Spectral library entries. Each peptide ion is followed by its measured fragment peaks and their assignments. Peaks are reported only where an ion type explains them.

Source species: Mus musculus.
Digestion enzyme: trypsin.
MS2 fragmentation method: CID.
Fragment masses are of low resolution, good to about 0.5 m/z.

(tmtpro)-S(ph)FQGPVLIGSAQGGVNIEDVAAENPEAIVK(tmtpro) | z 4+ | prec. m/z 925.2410
451.4 798 y1 / 452.4 154 y1 13C / 480.9 196 y6(2+) / 550.3 1000 y2 / 551.4 218 y2 13C /
663.4 410 y3 / 734.4 185 y4 / 747.4 191 b3 / 960.6 450 y6 / 961.6 202 y6 13C /
1000.5 385 b6 / 1006.0 231 b17(2+) / 1036.7 273 y17(2+) / 1070.5 164 b18(2+) / 1074.5 181 y7 /
1113.5 264 b7 / 1114.6 220 b7 13C / 1128.3 212 b20-H3PO4(2+) / 1129.2 419 y19(2+) / 1213.0 360 b21(2+) /
1226.5 369 b8
Confidence: high, 95%

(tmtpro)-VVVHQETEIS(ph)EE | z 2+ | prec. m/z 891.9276
459.1 247 y4-H3PO4 / 503.4 165 b2 / 602.3 380 b3 / 613.8 525 b8(2+) / 670.5 1000 b9(2+) /
689.1 130 y6-H3PO4 / 704.8 367 b10-H3PO4(2+) / 739.5 237 b4 / 769.4 937 b11-H3PO4(2+) / 818.4 278 b11(2+) or y7-H3PO4 /
867.3 283 b5 / 882.8 765 parent-H2O(2+) / 996.4 298 b6 / 1083.4 167 y9-H3PO4 / 1226.6 147 b8
Confidence: very high, 98%

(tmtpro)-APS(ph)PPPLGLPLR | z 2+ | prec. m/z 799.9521
348.3 105 a1 / 376.3 367 b1 / 542.3 736 b3-H3PO4 / 543.3 59 b3-H3PO4 13C / 668.5 48 y6 /
790.9 90 parent-H2O(2+) / 862.6 58 y8 / 931.6 32 b6 / 959.6 1000 y9 / 960.7 207 y9 13C /
1116.7 51 b9-H3PO4 / 1125.8 419 y11-H3PO4 / 1223.8 178 y11
Confidence: very high, 99%